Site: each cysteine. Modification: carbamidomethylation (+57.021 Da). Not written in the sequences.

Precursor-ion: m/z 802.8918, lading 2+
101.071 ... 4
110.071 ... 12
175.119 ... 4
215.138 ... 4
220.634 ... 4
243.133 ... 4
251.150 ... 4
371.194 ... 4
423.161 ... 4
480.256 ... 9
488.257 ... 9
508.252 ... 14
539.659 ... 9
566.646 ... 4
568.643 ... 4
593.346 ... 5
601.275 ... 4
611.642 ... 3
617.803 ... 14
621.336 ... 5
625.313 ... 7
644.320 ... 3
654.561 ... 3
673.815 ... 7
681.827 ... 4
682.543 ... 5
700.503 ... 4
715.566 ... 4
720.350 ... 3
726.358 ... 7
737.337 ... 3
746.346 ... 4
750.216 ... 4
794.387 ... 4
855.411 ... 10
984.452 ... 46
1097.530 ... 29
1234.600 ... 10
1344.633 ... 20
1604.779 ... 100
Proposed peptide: IEQHIEETHGQQR [high]
Molecular formula: C66H105N23O24 | Mass error: -0.8 ppm | Bonds covered: 10 of 12 | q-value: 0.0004
Peak assignments: 1604.779 -> p; 984.452 -> y8; 1097.530 -> y9; 1344.633 -> y11-18; 508.252 -> b4; 617.803 -> y10(2+); 110.071 -> H immonium; 1234.600 -> y10; 855.411 -> y7; 488.257 -> y4; 480.256 -> a4; 726.358 -> y6; 625.313 -> y5; 621.336 -> b5; 243.133 -> b2; 251.150 -> internal-HI; 681.827 -> y11(2+); 175.119 -> y1; 101.071 -> Q immonium; 794.387 -> p-17(2+); 371.194 -> b3; 215.138 -> a2; 746.346 -> y12(2+); 737.337 -> y12-18(2+)

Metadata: Digestion of the proteins employed trypsin. Multiply charged fragments may be listed at their singly charged m/z, since the data were charge-deconvoluted.